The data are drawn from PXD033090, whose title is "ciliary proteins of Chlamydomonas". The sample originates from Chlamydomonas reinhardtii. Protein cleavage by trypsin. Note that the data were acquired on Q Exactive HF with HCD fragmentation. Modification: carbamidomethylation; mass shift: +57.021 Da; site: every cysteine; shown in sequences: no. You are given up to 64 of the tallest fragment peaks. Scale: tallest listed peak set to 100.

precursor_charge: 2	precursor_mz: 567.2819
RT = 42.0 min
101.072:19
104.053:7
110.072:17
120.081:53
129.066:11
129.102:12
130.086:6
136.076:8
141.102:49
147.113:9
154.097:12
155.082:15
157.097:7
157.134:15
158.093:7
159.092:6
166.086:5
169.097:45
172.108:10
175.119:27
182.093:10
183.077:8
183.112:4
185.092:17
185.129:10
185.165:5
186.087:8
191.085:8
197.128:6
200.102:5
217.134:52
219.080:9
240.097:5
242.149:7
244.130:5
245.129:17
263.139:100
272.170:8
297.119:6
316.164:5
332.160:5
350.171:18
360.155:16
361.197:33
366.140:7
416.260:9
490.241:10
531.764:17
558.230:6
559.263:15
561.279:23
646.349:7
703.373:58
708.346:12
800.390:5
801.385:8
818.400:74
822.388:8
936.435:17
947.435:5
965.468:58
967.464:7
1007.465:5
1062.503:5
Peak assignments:
818.400: y7
703.373: y6
965.468: y8
120.081: immonium F
217.134: PF-CO internal
141.102: a2
169.097: b2
175.119: y1
101.072: immonium Q
245.129: PF internal
531.764: y9²⁺
360.155: PFN(deam) internal
416.260: y3
646.349: y5
242.149: QL internal
158.093: y1-NH3
800.390: y7-H2O
316.164: b3
Candidate: APFN(deam)GTEQLR
Assignment confidence: 99%
PTMs: deamidation on N4; Precursor error: -1.8 ppm; Matched intensity: 49%; Bond coverage: 7 of 9; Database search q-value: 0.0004; Species: Chlamydomonas reinhardtii; Precursor neutral mass: 1132.549 Da